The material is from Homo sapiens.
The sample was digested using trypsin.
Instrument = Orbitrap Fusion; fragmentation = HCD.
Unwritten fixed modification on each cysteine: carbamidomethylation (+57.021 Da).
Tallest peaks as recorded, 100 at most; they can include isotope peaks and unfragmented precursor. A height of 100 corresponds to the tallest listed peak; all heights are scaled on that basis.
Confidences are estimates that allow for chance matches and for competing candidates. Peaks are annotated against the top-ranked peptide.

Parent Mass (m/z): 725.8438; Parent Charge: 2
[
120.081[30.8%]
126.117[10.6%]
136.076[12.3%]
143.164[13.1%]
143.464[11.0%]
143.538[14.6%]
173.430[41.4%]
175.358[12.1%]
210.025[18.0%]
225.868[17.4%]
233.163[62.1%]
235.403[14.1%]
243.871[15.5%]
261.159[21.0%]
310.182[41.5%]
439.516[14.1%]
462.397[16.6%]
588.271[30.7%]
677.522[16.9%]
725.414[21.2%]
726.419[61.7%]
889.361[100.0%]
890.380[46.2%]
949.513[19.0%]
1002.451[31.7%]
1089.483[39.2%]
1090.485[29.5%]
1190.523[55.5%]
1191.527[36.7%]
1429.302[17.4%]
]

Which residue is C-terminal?
Arginine, symbol R.

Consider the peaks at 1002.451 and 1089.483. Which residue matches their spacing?
The two peaks differ by 87.032; this matches serine (S), residue mass 87.032.

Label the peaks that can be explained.
310.182 (y_2 +ER(+6.02)), 588.271 (y_4 +YD), 889.361 (y_7 +GED), 1002.451 (y_8 +I), 1089.483 (y_9 +S), 1190.523 (y_10 +T), 261.159 (b_2 +IF), 233.163 (a_2), 120.081 (immonium F), 136.076 (immonium Y), 1090.485 (y_9 13C), 1191.527 (y_10 13C)

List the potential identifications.
IFTSIGEDYDER(+6.02) 99%